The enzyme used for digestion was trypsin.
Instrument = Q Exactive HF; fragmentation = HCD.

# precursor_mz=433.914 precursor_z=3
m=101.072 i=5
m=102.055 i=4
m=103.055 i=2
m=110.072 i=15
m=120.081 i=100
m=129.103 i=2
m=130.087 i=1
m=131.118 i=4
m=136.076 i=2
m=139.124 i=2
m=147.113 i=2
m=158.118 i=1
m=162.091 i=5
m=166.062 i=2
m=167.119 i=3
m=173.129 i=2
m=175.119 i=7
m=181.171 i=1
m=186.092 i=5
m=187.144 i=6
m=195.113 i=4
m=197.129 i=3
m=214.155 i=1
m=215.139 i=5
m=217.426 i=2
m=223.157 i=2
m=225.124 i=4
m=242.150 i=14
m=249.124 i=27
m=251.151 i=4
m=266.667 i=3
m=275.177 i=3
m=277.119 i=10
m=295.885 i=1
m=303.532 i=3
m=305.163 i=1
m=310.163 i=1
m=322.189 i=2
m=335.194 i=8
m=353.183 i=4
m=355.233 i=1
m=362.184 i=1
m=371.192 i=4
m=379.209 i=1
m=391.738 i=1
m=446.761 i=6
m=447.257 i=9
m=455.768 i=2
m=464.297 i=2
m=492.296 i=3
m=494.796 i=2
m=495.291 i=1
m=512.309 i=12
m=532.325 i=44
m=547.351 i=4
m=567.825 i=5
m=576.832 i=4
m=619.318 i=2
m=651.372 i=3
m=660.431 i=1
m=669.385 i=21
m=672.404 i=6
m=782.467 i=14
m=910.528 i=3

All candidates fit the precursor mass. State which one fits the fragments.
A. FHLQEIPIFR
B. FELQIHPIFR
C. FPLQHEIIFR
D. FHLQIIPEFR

B

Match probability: 99%
Explained peaks: Q immonium at 101.072; E immonium at 102.055; H immonium at 110.072; F immonium at 120.081; y1 at 175.119; int. LQ-CO at 214.155; int. IH-CO at 223.157; int. LQ at 242.150; a2 at 249.124; int. IH at 251.151; y4^2+ at 266.667; b2 at 277.119; y2-NH3 at 305.163; y2 at 322.189; y5^2+ at 335.194; int. ELQ-H2O at 353.183; int. LQI at 355.233; int. ELQ at 371.192; int. QIH at 379.209; y6^2+ at 391.738; y7-NH3^2+ at 447.257; y7^2+ at 455.768; int. LQIH at 492.296; y8^2+ at 512.309; y4 at 532.325; y9-H2O^2+ at 567.825; y9^2+ at 576.832; y5 at 669.385; y6 at 782.467; y7 at 910.528